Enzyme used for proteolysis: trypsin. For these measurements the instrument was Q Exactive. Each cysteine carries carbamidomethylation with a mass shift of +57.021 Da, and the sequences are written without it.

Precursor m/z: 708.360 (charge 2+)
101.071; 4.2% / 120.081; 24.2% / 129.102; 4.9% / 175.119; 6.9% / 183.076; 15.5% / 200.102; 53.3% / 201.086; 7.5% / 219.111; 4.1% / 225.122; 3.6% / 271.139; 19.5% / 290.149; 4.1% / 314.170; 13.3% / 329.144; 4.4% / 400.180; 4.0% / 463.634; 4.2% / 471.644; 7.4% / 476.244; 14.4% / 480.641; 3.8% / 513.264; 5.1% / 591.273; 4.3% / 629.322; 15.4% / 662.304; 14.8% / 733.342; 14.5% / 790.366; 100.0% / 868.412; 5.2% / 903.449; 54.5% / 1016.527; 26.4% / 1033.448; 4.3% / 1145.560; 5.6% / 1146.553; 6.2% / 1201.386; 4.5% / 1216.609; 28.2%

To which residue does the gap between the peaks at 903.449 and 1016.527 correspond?
A gap of 113.078 fits leucine or isoleucine (L/I), residue mass 113.084.

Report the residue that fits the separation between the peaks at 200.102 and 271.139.
The peaks are 71.037 apart, matching alanine (A) with residue mass 71.037.

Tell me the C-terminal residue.
R, that is, arginine.

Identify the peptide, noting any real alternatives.
- AQAELLGAADEATR (confidence 99%)

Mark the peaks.
* 101.071 = Imm-Q
* 175.119 = y1
* 183.076 = b2-NH3
* 200.102 = b2
* 201.086 = int. AE
* 271.139 = b3
* 314.170 = int. AEL
* 329.144 = int. QAE
* 400.180 = b4
* 476.244 = y4
* 513.264 = b5
* 591.273 = y5
* 662.304 = y6
* 733.342 = y7
* 790.366 = y8
* 903.449 = y9
* 1016.527 = y10
* 1145.560 = y11
* 1146.553 = y11 M+1
* 1216.609 = y12

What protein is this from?
ATP synthase F(1) complex subunit delta, mitochondrial (STK11, F7ERL9, Macaca mulatta), residues 137 to 150.

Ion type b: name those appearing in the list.
b2, b3, b4 and b5.

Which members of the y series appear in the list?
y1, y4, y5, y6, y7, y8, y9, y10, y11 and y12.

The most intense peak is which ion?
The peak at m/z 790.366 belongs to y8, i.e. the last 8 residues (GAADEATR), charge 1+.